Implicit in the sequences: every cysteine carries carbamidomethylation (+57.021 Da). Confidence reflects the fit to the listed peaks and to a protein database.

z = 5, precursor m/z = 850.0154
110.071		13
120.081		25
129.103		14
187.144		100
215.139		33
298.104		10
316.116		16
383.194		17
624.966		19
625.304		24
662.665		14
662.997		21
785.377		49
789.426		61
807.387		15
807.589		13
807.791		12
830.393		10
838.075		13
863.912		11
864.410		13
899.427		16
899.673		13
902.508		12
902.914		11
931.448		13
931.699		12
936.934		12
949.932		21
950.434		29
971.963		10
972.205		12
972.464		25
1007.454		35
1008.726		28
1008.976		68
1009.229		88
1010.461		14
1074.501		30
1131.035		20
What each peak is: 789.426 y7, 902.508 y8 +L, 785.377 y14++, 1010.461 y18++, 1074.501 y20++ +GA, 1131.035 y21++ +I, 215.139 b2 +TI, 624.966 b16+++, 662.665 b17+++ +L, 187.144 a2, 110.071 imm H, 120.081 imm F, 625.304 b16+++ 13C, 662.997 b17+++ 13C
Candidates:
1) TIFYKPFHGEIQCGGHLIGASESFPCGSEHLPYPLGSR, 60%

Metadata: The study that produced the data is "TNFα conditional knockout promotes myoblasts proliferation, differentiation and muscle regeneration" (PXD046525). The sample under study is from Mus musculus. Experimental condition: material: primary myoblasts; genotype: floxed control (Tnf flox); time: 2 days differentiation; extract: cytoplasmic protein fraction. Enzyme: trypsin. Instrument and fragmentation method: Orbitrap Exploris 480, HCD.